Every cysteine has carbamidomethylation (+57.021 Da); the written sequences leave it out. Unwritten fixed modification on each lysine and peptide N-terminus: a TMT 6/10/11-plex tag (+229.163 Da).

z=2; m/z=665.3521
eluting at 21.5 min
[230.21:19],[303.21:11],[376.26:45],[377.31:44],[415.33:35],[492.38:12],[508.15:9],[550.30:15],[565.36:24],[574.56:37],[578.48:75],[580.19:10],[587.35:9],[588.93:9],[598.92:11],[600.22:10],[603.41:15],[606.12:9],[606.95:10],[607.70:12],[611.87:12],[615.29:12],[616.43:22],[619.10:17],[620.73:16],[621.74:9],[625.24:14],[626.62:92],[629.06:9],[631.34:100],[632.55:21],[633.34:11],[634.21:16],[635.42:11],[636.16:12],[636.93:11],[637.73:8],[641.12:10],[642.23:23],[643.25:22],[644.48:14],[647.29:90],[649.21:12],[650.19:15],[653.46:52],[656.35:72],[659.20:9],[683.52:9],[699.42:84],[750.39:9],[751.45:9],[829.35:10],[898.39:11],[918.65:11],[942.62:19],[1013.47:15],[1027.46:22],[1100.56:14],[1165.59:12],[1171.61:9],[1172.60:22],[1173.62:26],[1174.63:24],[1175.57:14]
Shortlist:
1) SAGGEPGLEAGR, 0.90
Elemental formula: C52[13C]4H93N16[15N]O20
Monoisotopic mass: 1328.6887 Da
Share of listed intensity explained: 24%
Cleavages seen: 5 of 11
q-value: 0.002
Residues whose order the peaks leave open: G3-E5, P6-L8, A10-R12
Fragment assignments: 303.21 y3, 603.41 a5, 631.34 b5, 656.35 p-H2O++, 699.42 y7, 898.39 b8, 942.62 y10, 1013.47 y11, 1027.46 b9

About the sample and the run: The analysed material came from Mus musculus. Enzyme: trypsin. Tandem mass spectra were obtained on Orbitrap Eclipse by means of CID fragmentation. Low-resolution MS/MS; allow 0.5 m/z on fragment masses.